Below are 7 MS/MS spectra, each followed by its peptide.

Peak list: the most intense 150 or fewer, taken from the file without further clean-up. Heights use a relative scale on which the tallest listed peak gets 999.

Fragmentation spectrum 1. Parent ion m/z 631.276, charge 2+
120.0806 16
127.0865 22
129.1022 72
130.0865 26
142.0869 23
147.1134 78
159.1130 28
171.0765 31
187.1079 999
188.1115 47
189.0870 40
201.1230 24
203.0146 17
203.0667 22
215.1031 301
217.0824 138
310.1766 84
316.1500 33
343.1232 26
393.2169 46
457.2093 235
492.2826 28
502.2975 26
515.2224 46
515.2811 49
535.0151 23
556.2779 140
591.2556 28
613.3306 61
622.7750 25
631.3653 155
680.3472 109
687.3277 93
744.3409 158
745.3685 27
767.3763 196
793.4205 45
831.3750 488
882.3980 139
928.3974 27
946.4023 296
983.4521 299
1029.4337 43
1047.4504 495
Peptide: DVTDSGMVM[Oxidation]YK
Confidence: 0.99
Molecular formula: C52H84N12O20S2
Intensity explained: 89%
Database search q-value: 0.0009
Peak labels:
  187.1079 a2
  1047.4504 y9
  831.3750 y7
  215.1031 b2
  983.4521 y9-64
  946.4023 y8
  457.2093 y3
  767.3763 y7-64
  744.3409 y6
  556.2779 y4
  882.3980 y8-64
  217.0824 internal-TD
  680.3472 y6-64
  687.3277 y5
  310.1766 y2
  147.1134 y1
  129.1022 y1-18
  188.1115 a2 iso1
  393.2169 y3-64
  515.2224 y9-18^2+
  1029.4337 y9-18
  189.0870 internal-TD-28
  316.1500 b3
  492.2826 y4-64
  928.3974 y8-18
  130.0865 y1-17
  201.1230 internal-VT
  203.0667 internal-DS

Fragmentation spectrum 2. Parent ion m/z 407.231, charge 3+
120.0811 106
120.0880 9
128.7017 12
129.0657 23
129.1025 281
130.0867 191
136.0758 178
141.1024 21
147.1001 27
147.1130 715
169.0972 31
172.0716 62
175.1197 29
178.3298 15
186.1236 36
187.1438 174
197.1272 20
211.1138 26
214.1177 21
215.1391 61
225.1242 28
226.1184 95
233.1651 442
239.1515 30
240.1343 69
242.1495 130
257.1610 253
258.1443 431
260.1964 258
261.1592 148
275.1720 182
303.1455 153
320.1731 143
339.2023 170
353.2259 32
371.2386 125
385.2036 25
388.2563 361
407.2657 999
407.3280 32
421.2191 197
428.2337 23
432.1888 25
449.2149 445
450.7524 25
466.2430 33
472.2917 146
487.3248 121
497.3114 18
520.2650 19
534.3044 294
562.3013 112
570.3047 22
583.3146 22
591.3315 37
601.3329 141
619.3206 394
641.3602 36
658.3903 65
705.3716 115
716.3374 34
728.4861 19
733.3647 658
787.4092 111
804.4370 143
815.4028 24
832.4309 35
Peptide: YREIGNVIQK
Confidence: 0.99
Molecular formula: C54H90N16O16
Intensity explained: 62%
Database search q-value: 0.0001
Peak labels:
  147.1130 y1
  733.3647 b6
  449.2149 b3
  258.1443 y2-17
  619.3206 b5
  388.2563 y3
  534.3044 a4
  129.1025 y1-18
  257.1610 y2-18
  421.2191 a3
  130.0867 y1-17
  275.1720 y2
  136.0758 imm. Y
  303.1455 b2-17
  320.1731 b2
  804.4370 a7
  242.1495 internal-IQ
  487.3248 y4
  705.3716 a6
  562.3013 b4
  658.3903 y6
  172.0716 internal-GN
  186.1236 internal-NV-28
  641.3602 y6-17
  832.4309 b7
  716.3374 b6-17
  432.1888 b3-17
  815.4028 b7-17
  214.1177 internal-NV

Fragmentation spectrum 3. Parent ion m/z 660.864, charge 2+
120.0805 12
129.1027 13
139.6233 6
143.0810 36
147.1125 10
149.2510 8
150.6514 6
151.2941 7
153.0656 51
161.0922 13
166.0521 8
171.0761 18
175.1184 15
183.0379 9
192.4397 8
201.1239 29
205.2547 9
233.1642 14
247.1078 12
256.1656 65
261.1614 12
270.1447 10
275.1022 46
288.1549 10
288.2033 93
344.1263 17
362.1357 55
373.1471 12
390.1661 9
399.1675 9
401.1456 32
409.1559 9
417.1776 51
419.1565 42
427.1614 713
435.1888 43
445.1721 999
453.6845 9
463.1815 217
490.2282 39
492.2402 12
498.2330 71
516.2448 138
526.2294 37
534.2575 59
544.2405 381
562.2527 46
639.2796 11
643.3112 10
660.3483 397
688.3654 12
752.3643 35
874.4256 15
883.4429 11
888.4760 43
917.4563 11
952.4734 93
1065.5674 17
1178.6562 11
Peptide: AALLSLLM[Oxidation]SGNKS
Confidence: 0.90
Molecular formula: C56H101N15O19S
Intensity explained: 8%
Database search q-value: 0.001
Peak labels:
  952.4734 y9
  256.1656 b3
  888.4760 y9-64
  143.0810 b2
  752.3643 y7
  1065.5674 y10
  492.2402 y5
  688.3654 y7-64
  639.2796 y6
  1178.6562 y11

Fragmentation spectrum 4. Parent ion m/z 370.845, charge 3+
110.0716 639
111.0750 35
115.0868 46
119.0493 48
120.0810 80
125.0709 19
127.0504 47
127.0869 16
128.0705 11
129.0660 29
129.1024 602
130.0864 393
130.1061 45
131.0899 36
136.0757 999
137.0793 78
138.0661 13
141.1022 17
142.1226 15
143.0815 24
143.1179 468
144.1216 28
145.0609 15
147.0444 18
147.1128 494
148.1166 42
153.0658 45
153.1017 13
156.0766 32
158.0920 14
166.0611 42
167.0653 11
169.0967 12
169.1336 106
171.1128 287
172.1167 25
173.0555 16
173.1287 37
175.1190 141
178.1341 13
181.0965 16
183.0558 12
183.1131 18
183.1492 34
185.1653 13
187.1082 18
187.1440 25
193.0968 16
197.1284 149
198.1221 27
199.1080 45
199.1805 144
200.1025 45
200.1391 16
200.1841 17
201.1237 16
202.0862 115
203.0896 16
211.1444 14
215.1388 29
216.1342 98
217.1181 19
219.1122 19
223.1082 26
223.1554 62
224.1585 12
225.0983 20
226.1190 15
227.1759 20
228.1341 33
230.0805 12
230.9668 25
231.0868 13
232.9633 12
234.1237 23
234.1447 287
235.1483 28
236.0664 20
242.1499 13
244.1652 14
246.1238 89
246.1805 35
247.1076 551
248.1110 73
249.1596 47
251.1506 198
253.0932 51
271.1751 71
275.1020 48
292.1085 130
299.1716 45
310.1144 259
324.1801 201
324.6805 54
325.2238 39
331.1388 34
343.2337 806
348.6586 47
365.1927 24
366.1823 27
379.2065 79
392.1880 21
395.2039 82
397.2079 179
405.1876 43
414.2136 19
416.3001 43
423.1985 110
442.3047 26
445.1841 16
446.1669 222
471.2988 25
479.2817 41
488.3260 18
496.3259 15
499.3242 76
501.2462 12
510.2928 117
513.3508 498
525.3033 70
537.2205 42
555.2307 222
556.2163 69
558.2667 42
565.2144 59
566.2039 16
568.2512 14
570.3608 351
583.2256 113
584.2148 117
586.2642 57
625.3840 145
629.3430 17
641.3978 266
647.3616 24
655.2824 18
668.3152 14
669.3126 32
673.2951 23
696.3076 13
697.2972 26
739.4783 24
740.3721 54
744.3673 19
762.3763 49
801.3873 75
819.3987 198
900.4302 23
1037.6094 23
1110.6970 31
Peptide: QYGDHLYSK
Confidence: 0.99
Molecular formula: C50H71N13O16
Intensity explained: 43%
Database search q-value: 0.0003
Peak labels:
  136.0757 imm. Y
  110.0716 imm. H
  129.1024 y1-18
  147.1128 y1
  130.0864 y1-17
  234.1447 y2
  310.1144 internal-GDH
  446.1669 b4-18
  324.1801 y5^2+
  819.3987 y7
  397.2079 y3
  584.2148 b5-17
  510.2928 y4
  583.2256 b5-18
  423.1985 internal-GDHL
  216.1342 y2-18
  137.0793 imm. Y iso1
  801.3873 y7-18
  324.6805 y5^2+ iso1
  762.3763 y6
  275.1020 b2-17
  348.6586 b6-18^2+
  130.1061 y1-18 iso1
  199.1080 y3^2+
  148.1166 y1 iso1
  131.0899 y1-17 iso1
  111.0750 imm. H iso1
  331.1388 b3-18
  235.1483 y2 iso1
  697.2972 b6-17
  217.1181 y2-17
  414.2136 internal-HLY
  744.3673 y6-18
  629.3430 y5-18
  696.3076 b6-18
  501.2462 internal-HLYS

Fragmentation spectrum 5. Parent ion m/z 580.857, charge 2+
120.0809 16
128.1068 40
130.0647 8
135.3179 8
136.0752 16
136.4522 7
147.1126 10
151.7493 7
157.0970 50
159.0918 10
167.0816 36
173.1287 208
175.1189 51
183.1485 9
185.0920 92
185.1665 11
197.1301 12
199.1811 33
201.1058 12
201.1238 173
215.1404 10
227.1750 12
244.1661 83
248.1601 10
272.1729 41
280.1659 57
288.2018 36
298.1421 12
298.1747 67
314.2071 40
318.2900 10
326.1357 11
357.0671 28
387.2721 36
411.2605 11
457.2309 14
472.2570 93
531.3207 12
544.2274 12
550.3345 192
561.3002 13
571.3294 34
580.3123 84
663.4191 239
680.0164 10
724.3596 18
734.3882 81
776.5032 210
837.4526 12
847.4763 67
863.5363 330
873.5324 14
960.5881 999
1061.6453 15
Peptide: VTPSLLYVIR
Confidence: 0.99
Molecular formula: C55H93N13O14
Intensity explained: 78%
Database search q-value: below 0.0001
Peak labels:
  960.5881 y8
  863.5363 y7
  663.4191 y5
  776.5032 y6
  173.1287 a2
  550.3345 y4
  201.1238 b2
  185.0920 internal-PS
  298.1747 b3
  280.1659 b3-18
  175.1189 y1
  157.0970 internal-PS-28
  314.2071 internal-SLL
  167.0816 internal-PS-18
  387.2721 y3
  288.2018 y2
  199.1811 internal-LL-28
  136.0752 imm. Y
  1061.6453 y9
  227.1750 internal-LL
  531.3207 y9^2+
  411.2605 internal-PSLL

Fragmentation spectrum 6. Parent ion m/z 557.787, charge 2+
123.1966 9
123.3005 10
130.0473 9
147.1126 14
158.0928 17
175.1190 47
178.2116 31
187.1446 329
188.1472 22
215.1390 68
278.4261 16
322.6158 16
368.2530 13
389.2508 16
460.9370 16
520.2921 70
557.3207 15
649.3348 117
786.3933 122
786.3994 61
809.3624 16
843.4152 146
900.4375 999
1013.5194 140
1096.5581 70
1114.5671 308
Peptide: TLGGHEMTLR
Confidence: 0.99
Molecular formula: C46H79N15O15S
Intensity explained: 90%
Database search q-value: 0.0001
Peak labels:
  900.4375 y8
  187.1446 a2
  1114.5671 precursor
  843.4152 y7
  1013.5194 y9
  786.3933 y6
  649.3348 y5
  520.2921 y4
  215.1390 b2
  175.1190 y1
  188.1472 a2 iso1
  158.0928 y1-17
  389.2508 y3
  809.3624 b8-18

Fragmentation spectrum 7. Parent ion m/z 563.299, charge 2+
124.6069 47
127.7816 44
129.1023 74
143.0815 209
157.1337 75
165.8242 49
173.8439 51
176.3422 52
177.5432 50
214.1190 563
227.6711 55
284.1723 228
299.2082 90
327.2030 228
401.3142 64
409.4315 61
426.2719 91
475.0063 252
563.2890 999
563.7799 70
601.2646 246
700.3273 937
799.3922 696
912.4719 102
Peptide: AAALVVSDDHK
Confidence: 0.99
Molecular formula: C48H80N14O17
Intensity explained: 65%
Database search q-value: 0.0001
Peak labels:
  700.3273 y6
  799.3922 y7
  214.1190 b3
  601.2646 y5
  284.1723 y2
  327.2030 b4
  143.0815 b2
  912.4719 y8
  426.2719 b5
  299.2082 a4
  129.1023 y1-18

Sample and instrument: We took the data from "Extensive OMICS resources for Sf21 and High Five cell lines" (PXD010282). Species in the dataset: Spodoptera frugiperda and Trichoplusia ni. The protease used was trypsin. Fragments with a clear isotope pattern were recalculated as singly charged ions.